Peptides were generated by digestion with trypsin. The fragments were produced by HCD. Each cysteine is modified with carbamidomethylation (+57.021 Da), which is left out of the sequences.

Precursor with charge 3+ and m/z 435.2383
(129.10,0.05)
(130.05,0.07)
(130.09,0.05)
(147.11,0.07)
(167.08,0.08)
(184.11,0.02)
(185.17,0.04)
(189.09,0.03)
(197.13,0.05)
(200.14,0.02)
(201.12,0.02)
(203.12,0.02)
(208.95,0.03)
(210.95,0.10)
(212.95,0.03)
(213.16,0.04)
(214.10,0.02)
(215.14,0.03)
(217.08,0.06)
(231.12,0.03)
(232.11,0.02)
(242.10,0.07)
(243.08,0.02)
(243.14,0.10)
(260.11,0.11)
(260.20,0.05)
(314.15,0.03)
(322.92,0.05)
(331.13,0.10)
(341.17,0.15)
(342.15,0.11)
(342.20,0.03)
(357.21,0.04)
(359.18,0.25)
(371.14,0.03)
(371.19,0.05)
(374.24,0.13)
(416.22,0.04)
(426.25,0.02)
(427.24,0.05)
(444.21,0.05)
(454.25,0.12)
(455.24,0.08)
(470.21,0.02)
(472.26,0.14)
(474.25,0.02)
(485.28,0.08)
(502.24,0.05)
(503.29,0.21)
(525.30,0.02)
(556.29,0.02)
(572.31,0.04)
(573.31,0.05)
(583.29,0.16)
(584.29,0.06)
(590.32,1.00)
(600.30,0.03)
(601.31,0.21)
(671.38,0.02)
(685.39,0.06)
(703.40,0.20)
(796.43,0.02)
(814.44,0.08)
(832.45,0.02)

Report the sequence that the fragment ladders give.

Precursor neutral mass is 1302.693 Da (m/z 435.2383, charge state 3+).

y-ion ladder, read starting at the C-terminus, from H2O plus a proton (19.018):
y1 147.11: +128.09 = K
y2 260.20: +113.09 = L/I
y3 374.24: +114.04 = N
y4 503.29: +129.05 = E
y5 590.32: +87.03 = S
y6 703.40: +113.08 = L/I
y7 832.45: +129.05 = E
The whole peptide (MH+) lies 471.25 above the last y ion, matching an unassigned stretch

The b ions, taken from the N-terminus, build up from a proton (1.007):
b2 260.11: +259.10 = a gap that fits C(+57.02) + V, or M + Q (order open)
b3 359.18: +99.07 = V
b4 472.26: +113.08 = L/I
b5 601.31: +129.05 = E

Reading, N- to C-terminus: {259.10}VLELSENLK (unresolved stretches are given as masses). Read L as L or I.

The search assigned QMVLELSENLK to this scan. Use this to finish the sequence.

259.10: QM, 259.099 by calculation
Peptide mass: 1302.685 Da (calculated).

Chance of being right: 99%
Fragment annotation:
y1-18 129.10
y1-17 130.09
y1 147.11
VL-28 internal 185.17
SE-28 internal 189.09
LS internal 201.12
MV-28 internal 203.12
VL internal 213.16
LE-28 internal 215.14
SE internal 217.08
MV internal 231.12
a2 232.11
b2-18 242.10
b2-17 243.08
LE internal 243.14
b2 260.11
y2 260.20
SEN internal 331.13
b3-18 341.17
b3-17 342.15
y3-17 357.21
b3 359.18
y3 374.24
LSEN internal 444.21
b4-18 454.25
b4 472.26
y4-18 485.28
y4 503.29
y5-18 572.31
a5 573.31
b5-18 583.29
y5 590.32
b5 601.31
y6-18 685.39
y6 703.40
y7-18 814.44
y7 832.45